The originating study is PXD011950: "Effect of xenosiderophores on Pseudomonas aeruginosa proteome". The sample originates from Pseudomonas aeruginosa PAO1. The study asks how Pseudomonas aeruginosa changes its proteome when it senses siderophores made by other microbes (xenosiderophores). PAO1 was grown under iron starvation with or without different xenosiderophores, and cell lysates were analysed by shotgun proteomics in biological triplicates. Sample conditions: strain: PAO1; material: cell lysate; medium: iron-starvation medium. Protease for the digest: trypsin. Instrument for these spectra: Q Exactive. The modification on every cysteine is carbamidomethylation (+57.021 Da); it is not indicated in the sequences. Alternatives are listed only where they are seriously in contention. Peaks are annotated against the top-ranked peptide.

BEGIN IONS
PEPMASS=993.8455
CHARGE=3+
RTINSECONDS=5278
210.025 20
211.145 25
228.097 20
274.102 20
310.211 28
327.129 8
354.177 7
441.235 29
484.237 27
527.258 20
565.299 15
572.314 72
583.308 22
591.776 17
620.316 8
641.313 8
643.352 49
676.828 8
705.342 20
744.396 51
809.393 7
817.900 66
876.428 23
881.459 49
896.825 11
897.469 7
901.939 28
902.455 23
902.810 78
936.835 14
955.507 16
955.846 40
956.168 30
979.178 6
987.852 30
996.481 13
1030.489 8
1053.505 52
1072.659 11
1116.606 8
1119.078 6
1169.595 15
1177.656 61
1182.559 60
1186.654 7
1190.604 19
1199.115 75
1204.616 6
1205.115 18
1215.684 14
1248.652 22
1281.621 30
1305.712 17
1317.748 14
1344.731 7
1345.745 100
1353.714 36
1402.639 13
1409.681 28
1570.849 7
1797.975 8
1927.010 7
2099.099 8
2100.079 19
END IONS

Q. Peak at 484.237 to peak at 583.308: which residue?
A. Gap 99.071: valine (V), residue mass 99.068.

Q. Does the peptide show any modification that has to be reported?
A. No modifications to list.

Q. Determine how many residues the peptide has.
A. Residues: 29.

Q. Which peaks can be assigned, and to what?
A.
572.31	y5
643.35	y6 +A
744.40	y7 +T
881.46	y8 +H
441.24	y8^2+
996.48	y9 +D
1053.51	y10 +G
527.26	y10^2+
1182.56	y11 +E
591.78	y11^2+
1281.62	y12 +V
641.31	y12^2+
676.83	y13^2+ +A
1409.68	y14 +G
705.34	y14^2+
817.90	y16^2+ +PQ
901.94	y18^2+ +PA
1199.12	y23^2+
1248.65	y24^2+ +V
1353.71	y26^2+ +PI
902.81	y26^3+
274.10	b3 +DGT
484.24	b5 +PI
583.31	b6 +V
1177.66	b11
1345.75	b13 +PA
1570.85	b15 +PQ
1797.98	b18 +GAV
1927.01	b19 +E
2099.10	b21 +GD
1204.62	b24^2+ +HTA
809.39	y16-NH3^2+
1190.60	y23-NH3^2+
1344.73	y26-H2O^2+
565.30	b6-H2O
955.51	b19-NH3^2+
1317.75	a13
987.85	precursor-H2O^3+
211.15	int. PI
310.21	int. PIV
354.18	int. APQG
1205.12	b24^2+ isotope

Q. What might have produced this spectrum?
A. DGTPIVPIREVPAPQGAVEGDHTAPTQAR 0.99